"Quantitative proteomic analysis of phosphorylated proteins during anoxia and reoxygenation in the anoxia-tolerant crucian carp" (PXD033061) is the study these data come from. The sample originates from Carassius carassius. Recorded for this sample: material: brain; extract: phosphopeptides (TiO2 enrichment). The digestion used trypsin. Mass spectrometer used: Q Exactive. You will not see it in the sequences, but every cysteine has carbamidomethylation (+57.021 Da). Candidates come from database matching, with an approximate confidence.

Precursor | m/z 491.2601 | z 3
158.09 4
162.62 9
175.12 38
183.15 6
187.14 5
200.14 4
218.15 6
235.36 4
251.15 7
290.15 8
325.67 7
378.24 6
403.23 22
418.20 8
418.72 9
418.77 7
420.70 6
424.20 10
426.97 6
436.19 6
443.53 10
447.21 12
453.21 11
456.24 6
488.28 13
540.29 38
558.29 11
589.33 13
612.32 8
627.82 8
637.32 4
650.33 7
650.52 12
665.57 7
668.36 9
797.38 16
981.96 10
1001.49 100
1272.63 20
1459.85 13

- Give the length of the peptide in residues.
  Its length is 13 residues.

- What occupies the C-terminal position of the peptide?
  It is arginine (R).

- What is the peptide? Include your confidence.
  AKGTIGFEQHIDR (almost certain, 99%)

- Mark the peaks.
  y1 +R = 175.12, y2 +D = 290.15, y3 +I = 403.23, y4 +H = 540.29, y5 +Q = 668.36, y6 +E = 797.38, y8 +GF = 1001.49, y11 +GTI = 1272.63, b2 +AK = 200.14, y1-NH3 = 158.09, y5-H2O = 650.33, y5-H2O 2+ = 325.67, y11-H2O 2+ = 627.82, internal HI = 251.15

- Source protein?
  Glutamic acid decarboxylase isoform 67 (GAD67, Q9DG86, Carassius auratus), residues 463 to 475; the same sequence is also encoded elsewhere (other genes: 1).

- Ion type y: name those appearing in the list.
  y1, y2, y3, y4, y5, y6, y8 and y11.